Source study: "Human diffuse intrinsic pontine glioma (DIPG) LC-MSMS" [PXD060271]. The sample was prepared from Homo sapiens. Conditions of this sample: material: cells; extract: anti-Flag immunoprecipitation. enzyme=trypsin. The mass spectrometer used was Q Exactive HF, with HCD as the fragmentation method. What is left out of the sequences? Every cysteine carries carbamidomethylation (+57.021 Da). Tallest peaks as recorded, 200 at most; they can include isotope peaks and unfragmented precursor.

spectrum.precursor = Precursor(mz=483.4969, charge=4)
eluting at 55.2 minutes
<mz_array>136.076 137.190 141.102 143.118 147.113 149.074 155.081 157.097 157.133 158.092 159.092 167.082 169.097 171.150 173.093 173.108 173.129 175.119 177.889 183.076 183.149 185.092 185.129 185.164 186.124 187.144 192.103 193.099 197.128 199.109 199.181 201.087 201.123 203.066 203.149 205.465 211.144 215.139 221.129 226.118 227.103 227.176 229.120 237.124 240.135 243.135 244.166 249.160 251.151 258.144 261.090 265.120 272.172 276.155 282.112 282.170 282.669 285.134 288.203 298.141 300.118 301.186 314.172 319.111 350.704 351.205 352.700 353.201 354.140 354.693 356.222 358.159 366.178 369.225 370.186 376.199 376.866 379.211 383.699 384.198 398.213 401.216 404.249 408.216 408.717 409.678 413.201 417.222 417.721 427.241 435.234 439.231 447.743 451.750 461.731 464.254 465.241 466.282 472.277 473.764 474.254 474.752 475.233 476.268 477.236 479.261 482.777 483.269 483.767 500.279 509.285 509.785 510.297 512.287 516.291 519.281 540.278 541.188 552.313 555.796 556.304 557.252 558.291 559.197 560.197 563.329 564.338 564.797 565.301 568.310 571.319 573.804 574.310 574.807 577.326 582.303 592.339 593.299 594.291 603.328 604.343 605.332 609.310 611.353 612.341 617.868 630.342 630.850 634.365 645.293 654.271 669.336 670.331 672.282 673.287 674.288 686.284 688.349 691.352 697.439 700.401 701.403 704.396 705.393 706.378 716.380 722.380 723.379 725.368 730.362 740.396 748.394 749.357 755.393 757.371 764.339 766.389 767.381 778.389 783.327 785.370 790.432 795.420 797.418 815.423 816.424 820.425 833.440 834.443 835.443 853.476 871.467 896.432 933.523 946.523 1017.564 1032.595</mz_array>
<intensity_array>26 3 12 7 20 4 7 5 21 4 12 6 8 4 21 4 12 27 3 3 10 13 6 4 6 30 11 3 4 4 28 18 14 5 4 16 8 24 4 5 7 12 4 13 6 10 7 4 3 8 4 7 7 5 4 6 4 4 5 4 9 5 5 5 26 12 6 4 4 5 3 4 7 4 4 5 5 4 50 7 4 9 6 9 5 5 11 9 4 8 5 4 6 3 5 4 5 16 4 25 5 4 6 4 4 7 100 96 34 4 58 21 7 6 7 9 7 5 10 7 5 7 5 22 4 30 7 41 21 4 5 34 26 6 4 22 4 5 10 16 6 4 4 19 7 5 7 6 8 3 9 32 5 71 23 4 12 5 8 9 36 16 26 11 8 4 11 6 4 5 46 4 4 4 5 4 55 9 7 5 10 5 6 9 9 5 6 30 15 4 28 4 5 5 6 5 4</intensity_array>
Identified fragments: 147.113 y1 +K, 276.155 y2 +E, 404.249 y3 +K, 519.281 y4 +D, 704.396 y6 +GK, 352.700 y6 2+, 833.440 y7 +E, 417.222 y7 2+, 946.523 y8 +L, 473.764 y8 2+, 1017.564 y9 +A, 509.285 y9 2+, 573.804 y10 2+ +E, 630.342 y11 2+ +L, 716.380 y13 2+ +GD, 211.144 b2 +LP, 413.201 b4 +SD, 557.252 b6 +SG, 672.282 b7 +D, 785.370 b8 +L, 258.144 y2-H2O, 815.423 y7-H2O, 408.216 y7-H2O 2+, 500.279 y9-H2O 2+, 564.797 y10-H2O 2+, 654.271 b7-H2O, 183.149 a2, 757.371 a8, 300.118 PSD internal, 314.172 LEA internal, 358.159 DLE internal, 559.197 PSDSGD internal, 353.201 y6 2+ isotope, 408.717 y7-H2O 2+ isotope, 417.721 y7 2+ isotope, 509.785 y9 2+ isotope, 560.197 PSDSGD internal isotope, 565.301 y10-H2O 2+ isotope, 574.310 y10 2+ isotope, 574.807 y10 2+ 2nd isotope, 630.850 y11 2+ isotope, 673.287 b7 isotope, 674.288 b7 2nd isotope, 816.424 y7-H2O isotope, 834.443 y7 isotope, 835.443 y7 2nd isotope
Putative IDs:
1. LPSDSGDLEALEGKDKEK, firm
Mods: none | Calculated monoisotopic mass: 1929.9531 Da | Precursor mass error: +2.8 ppm | Share of listed intensity explained: 29% | Cleavages seen: 14 of 17 | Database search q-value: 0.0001 | Species: Homo sapiens